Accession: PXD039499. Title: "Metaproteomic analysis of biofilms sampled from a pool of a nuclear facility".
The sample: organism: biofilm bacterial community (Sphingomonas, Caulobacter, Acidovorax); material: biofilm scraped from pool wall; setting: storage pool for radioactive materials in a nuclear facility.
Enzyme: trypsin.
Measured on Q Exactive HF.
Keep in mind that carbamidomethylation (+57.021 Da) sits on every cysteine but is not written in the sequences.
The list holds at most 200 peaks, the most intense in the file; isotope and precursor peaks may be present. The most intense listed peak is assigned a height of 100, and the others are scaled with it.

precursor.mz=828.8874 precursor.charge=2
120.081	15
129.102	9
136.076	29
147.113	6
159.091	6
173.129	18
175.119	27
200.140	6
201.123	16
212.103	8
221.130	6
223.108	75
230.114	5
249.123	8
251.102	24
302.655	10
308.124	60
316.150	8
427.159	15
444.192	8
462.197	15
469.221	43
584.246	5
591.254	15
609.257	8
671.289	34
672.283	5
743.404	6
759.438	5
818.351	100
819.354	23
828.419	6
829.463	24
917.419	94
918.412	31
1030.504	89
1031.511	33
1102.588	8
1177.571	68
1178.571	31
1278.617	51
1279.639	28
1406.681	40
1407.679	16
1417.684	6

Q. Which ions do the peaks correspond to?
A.
* 120.081 = imm. F
* 136.076 = imm. Y
* 175.119 = y1
* 212.103 = int GAT-H2O
* 221.130 = int TF-CO
* 223.108 = a2
* 230.114 = int GAT
* 249.123 = int TF
* 251.102 = b2
* 308.124 = b3
* 462.197 = b5-H2O
* 469.221 = y3
* 584.246 = y4
* 671.289 = y5
* 818.351 = y6
* 819.354 = y6 13C
* 917.419 = y7
* 1030.504 = y8
* 1031.511 = y8 13C
* 1177.571 = y9
* 1178.571 = y9 13C
* 1278.617 = y10
* 1406.681 = y12
* 1407.679 = y12 13C

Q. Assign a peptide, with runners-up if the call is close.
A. SYGATFLVFSDYMR (almost certain, 99%)

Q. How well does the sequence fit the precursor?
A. Expected m/z 828.8900; deviation -3.1 ppm.